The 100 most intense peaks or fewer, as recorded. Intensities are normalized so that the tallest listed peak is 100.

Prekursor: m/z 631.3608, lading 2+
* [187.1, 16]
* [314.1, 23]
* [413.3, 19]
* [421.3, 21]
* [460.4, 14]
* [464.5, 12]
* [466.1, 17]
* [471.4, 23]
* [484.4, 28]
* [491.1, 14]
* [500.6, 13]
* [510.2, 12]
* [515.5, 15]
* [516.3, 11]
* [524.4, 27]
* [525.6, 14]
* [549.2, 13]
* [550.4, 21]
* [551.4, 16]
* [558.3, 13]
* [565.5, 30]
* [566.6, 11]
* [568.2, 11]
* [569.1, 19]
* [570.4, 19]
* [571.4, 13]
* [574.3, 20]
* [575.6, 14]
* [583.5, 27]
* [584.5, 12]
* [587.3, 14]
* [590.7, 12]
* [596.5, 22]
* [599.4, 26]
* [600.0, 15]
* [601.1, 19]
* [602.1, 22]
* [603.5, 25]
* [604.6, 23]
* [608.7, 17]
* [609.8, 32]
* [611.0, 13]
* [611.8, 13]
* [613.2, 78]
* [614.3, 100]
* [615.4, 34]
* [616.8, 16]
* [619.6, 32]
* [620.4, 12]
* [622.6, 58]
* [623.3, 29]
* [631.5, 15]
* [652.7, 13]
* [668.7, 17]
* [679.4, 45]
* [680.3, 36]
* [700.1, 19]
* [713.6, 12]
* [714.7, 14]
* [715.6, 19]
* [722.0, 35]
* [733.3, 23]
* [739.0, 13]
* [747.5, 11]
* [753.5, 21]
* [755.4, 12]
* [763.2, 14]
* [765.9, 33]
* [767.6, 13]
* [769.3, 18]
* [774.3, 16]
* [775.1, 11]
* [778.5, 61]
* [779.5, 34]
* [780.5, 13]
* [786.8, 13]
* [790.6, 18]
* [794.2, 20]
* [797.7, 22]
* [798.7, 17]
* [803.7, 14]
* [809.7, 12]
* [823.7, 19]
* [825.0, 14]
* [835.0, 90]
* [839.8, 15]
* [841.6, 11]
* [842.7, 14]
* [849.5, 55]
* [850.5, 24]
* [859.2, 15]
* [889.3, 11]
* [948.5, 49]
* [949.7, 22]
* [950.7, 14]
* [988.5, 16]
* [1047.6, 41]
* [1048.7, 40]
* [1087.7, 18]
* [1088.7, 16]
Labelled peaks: 187.1 -> a2 | 314.1 -> b3 | 413.3 -> b4 | 421.3 -> y3 | 484.4 -> b5 | 550.4 -> y4 | 565.5 -> b6-H2O | 566.6 -> b6-H2O isotope | 583.5 -> b6 | 584.5 -> b6 isotope | 622.6 -> precursor-H2O(2+) | 679.4 -> y5 | 778.5 -> y6 | 779.5 -> y6 isotope | 841.6 -> b8 | 849.5 -> y7 | 850.5 -> y7 isotope | 948.5 -> y8 | 949.7 -> y8 isotope | 988.5 -> b9 | 1047.6 -> y9 | 1087.7 -> b10 | 1088.7 -> b10 isotope
Rank 1: TIVVAVEEFVR 0.99
Elemental formula: C58H96N14O17
Calculated mass: 1260.7078 Da
Matched intensity: 29%
Cleavages seen: 9 of 10
Protein: Small ribosomal subunit protein uS17 (rpsQ, Q18CG8)
Residues: 21-31
Organism: Clostridioides difficile
Observed mass: 1260.707 Da
Order not fixed by the main ion series: T1-I2

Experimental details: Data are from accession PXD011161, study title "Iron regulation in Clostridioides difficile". Sample species: Clostridioides difficile 050-P50-2011. Sample details: material: cells (cytoplasmic proteome); genotype: wild type; treatment: low iron; dose: 0.2 µM iron; time: exponential growth phase; medium: Clostridium difficile minimal medium (CDMM). The digest was prepared with trypsin. Instrument: LTQ Orbitrap Elite; fragmentation: CID. Expect fragment mass errors of up to 0.5 m/z.